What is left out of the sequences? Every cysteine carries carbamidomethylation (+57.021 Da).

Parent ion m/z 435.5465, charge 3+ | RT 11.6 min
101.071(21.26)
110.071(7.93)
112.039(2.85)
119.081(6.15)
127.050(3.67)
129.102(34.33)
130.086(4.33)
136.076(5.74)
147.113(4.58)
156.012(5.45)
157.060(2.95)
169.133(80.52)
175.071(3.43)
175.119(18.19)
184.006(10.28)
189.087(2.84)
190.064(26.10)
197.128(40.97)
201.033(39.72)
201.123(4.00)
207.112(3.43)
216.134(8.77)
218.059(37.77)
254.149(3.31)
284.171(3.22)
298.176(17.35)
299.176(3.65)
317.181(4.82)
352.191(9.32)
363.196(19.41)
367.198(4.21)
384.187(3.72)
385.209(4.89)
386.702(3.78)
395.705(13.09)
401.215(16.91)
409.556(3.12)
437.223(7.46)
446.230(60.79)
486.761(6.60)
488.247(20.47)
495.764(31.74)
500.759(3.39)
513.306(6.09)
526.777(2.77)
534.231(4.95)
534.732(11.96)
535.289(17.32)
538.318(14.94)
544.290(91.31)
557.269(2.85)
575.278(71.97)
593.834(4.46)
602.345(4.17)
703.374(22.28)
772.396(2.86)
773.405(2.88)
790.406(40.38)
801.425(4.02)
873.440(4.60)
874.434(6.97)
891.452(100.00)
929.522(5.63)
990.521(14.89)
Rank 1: GCPVTSKSSPER (0.99)
Molecular formula: C52H89N17O20S; Matched intensity: 79%; Cleavages seen: 9 of 11; Observed mass: 1303.618 Da; Stretches of unproven order: G1-C2, P10-E11
Matched peaks: 157.060 -> int SS-18 | 169.133 -> int PV-28 | 175.071 -> int SS | 175.119 -> y1 | 189.087 -> int TS | 190.064 -> a2 | 197.128 -> int PV | 201.123 -> int VT | 216.134 -> int SK | 218.059 -> b2 | 298.176 -> int PVT | 317.181 -> int TSK | 352.191 -> y6^2 | 363.196 -> y10^3 | 384.187 -> y3-17 | 385.209 -> int PVTS | 386.702 -> y7-18^2 | 395.705 -> y7^2 | 401.215 -> y3 | 437.223 -> y8-18^2 | 446.230 -> y8^2 | 486.761 -> y9-18^2 | 488.247 -> y4 | 495.764 -> y9^2 | 513.306 -> int PVTSK | 535.289 -> y10-18^2 | 544.290 -> y10^2 | 557.269 -> y5-18 | 575.278 -> y5 | 703.374 -> y6 | 772.396 -> y7-18 | 773.405 -> y7-18+i | 790.406 -> y7 | 873.440 -> y8-18 | 874.434 -> y8-17 | 891.452 -> y8 | 990.521 -> y9

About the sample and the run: Sample conditions: run type: standard. The spectra were recorded with HCD fragmentation. Material: synthetic peptides.